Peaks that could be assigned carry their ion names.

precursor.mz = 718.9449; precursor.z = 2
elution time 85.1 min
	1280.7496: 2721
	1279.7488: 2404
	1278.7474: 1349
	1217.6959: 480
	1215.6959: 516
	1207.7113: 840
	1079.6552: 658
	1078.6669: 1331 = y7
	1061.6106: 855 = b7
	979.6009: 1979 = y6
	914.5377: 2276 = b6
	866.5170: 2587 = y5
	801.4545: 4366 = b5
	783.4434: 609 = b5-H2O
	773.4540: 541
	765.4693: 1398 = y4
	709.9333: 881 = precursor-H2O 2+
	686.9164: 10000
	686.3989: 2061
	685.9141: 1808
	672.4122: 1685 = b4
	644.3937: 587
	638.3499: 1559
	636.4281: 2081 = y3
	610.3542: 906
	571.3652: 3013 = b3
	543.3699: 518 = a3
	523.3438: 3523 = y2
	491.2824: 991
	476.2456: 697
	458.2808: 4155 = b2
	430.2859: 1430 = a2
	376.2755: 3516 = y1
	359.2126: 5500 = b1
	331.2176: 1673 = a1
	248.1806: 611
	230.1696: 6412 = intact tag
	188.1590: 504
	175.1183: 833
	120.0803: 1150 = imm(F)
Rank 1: [+229.1629]-EVLTEIFK[+229.1629] (prob. 0.99)
Modifications: a TMT 6/10/11-plex tag on the N-terminus and a TMT 6/10/11-plex tag on K8; Molecular formula: C62[13C]8H115N11[15N]2O18; Monoisotopic mass: 1435.8692 Da; Precursor mass error: +4.2 ppm; Backbone bonds with an ion: 7 of 7; Observed mass: 1435.875 Da; Residues the ladder does not order: none

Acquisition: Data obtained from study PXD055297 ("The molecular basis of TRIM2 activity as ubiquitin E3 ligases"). The study's record names Homo sapiens and Mus musculus. Sample conditions: method: TMT isobaric labelling, high pH reversed-phase fractionation, nanoLC-MS/MS DDA; fraction: fraction 3. Enzyme: trypsin. For these spectra the fragmentation method was HCD.